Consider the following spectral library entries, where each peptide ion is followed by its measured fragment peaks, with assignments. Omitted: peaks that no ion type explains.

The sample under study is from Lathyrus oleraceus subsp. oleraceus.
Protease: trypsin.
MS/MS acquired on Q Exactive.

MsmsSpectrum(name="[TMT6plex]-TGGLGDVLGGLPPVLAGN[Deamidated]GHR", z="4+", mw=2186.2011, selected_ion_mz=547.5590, ions=[(110.072, 4, "immonium H"), (169.134, 12, "PV-CO internal"), (175.119, 13, "y1"), (195.113, 4, "PP internal"), (197.129, 10, "PV internal"), (228.134, 7, "GGL internal"), (230.170, 16, "cleaved tag"), (294.181, 9, "PPV internal"), (331.217, 5, "b1"), (369.199, 31, "y3"), (388.239, 3, "b2"), (407.265, 6, "LPPV internal"), (445.261, 20, "b3"), (484.226, 5, "y4"), (530.351, 6, "a4"), (541.248, 12, "y5"), (558.344, 11, "b4"), (612.285, 17, "y6"), (615.366, 10, "b5"), (725.369, 21, "y7"), (730.393, 100, "b6"), (801.467, 4, "a7"), (824.439, 8, "y8"), (829.462, 15, "b7"), (921.490, 24, "y9"), (1018.540, 43, "y10")])
Conf.: very strong

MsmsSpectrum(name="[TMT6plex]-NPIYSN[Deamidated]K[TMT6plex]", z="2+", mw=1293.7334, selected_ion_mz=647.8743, ions=[(230.170, 100, "cleaved tag"), (316.218, 25, "a1"), (344.213, 62, "b1"), (376.275, 83, "y1"), (441.265, 14, "b2"), (491.301, 18, "y2"), (526.355, 11, "a3"), (554.350, 15, "b3"), (578.336, 19, "y3"), (689.418, 6, "a4"), (717.412, 5, "b4"), (741.398, 18, "y4"), (919.469, 6, "b6"), (951.534, 17, "y6")])
Conf.: very strong

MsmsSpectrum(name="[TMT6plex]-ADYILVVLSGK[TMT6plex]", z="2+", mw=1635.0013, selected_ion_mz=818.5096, ions=[(136.076, 9, "immonium Y"), (230.170, 92, "cleaved tag"), (273.212, 14, "a1"), (301.208, 15, "b1"), (376.275, 24, "y1"), (392.182, 8, "DYI internal"), (416.234, 100, "b2"), (433.297, 22, "y2"), (520.329, 35, "y3"), (551.302, 19, "a3"), (579.297, 63, "b3"), (633.413, 35, "y4"), (664.386, 20, "a4"), (692.382, 65, "b4"), (732.482, 25, "y5"), (805.466, 69, "b5"), (831.549, 13, "y6"), (904.534, 39, "b6"), (944.640, 12, "y7"), (1003.603, 19, "b7"), (1636.009, 27, "precursor")])
Conf.: very strong